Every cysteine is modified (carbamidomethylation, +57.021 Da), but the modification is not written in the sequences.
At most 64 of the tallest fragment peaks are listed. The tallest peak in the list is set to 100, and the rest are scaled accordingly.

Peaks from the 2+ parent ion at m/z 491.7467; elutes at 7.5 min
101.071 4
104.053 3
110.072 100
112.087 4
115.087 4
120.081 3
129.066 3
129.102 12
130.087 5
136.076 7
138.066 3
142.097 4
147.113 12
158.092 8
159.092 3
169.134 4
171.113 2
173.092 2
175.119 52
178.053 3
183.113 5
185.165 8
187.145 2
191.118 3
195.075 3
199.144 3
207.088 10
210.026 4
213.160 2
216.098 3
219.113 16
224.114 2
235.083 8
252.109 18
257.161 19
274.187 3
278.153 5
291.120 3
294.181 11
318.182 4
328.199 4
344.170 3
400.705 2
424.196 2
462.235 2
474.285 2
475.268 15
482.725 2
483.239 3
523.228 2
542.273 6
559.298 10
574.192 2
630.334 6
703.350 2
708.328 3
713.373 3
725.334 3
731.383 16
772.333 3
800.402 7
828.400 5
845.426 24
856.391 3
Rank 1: HNTAPTWR
ID confidence: confident
Mods: none
Bond coverage: 5 of 7
Taxon: Chlamydomonas reinhardtii
Neutral mass: 981.479 Da
Order not fixed by the main ion series: P5-W7
Peak assignments:
110.072: imm H
112.087: imm R-NH3
158.092: y1-NH3
159.092: imm W
173.092: int TA
175.119: y1
216.098: int NT
224.114: a2
235.083: b2-NH3
252.109: b2
344.170: y2-NH3
424.196: b4
542.273: y4-NH3
559.298: y4
630.334: y5
713.373: y6-H2O
731.383: y6
828.400: y7-NH3
845.426: y7

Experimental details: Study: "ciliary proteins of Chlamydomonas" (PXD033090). The sample under study is from Chlamydomonas reinhardtii. The sample: strain: 21gr (CC-1690, mt+); genotype: wild type; material: cilia. Protein digestion was performed with trypsin. MS instrument: Q Exactive HF | fragmentation: HCD.